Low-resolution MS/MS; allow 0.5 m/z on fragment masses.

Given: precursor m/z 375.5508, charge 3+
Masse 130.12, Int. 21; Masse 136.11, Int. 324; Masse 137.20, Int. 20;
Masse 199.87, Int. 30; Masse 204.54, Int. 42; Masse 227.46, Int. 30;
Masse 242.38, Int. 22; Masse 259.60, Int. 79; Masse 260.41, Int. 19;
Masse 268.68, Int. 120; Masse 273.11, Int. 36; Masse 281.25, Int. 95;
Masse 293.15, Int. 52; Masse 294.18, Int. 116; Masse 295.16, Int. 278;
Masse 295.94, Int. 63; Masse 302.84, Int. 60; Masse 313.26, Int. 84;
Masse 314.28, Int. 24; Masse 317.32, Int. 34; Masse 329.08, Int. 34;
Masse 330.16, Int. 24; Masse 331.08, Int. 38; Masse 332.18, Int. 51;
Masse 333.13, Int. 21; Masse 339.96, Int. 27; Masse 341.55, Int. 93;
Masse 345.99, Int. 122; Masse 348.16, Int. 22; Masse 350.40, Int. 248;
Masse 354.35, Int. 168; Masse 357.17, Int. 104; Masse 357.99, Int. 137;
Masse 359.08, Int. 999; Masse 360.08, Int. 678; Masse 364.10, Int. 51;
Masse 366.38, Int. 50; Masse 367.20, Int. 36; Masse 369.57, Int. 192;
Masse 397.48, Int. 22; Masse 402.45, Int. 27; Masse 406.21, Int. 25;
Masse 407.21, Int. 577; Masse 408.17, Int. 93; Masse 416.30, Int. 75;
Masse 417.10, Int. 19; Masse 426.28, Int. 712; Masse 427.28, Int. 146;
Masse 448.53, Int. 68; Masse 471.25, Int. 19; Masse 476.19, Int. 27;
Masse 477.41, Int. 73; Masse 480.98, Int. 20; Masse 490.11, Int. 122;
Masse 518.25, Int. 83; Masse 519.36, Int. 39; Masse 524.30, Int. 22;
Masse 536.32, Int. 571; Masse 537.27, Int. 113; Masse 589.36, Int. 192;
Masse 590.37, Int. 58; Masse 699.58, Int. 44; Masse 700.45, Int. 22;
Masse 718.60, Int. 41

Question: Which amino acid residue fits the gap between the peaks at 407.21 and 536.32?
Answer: With a residue mass of 129.04, glutamate (E) matches the gap of 129.11.

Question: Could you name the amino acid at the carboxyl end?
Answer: K (lysine).

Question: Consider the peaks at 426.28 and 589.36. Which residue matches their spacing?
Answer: A gap of 163.08 fits tyrosine (Y), residue mass 163.06.

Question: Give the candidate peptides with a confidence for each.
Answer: {"KIALYELM[Oxidation]K": 0.99}

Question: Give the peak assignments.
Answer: 130.12 y1-NH3, 136.11 Imm-Y, 268.68 y4++, 294.18 y2, 295.16 b5++ or b3-H2O, 313.26 b3, 350.40 y5++, 369.57 parent-H2O+++, 407.21 y3, 408.17 y3 isotope, 416.30 b7++, 426.28 b4, 427.28 b4 isotope, 490.11 b8++ or y8-H2O++, 518.25 y4-H2O, 519.36 y4-H2O isotope, 536.32 y4, 537.27 y4 isotope, 589.36 b5, 590.37 b5 isotope

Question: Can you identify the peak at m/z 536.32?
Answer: The ion observed at m/z 536.32 is y4. It represents the last 4 residues (ELMK), charge 1+.

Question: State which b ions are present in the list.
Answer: b3, b4, b5 and b7.

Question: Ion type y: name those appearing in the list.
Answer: y2, y3, y4 and y5.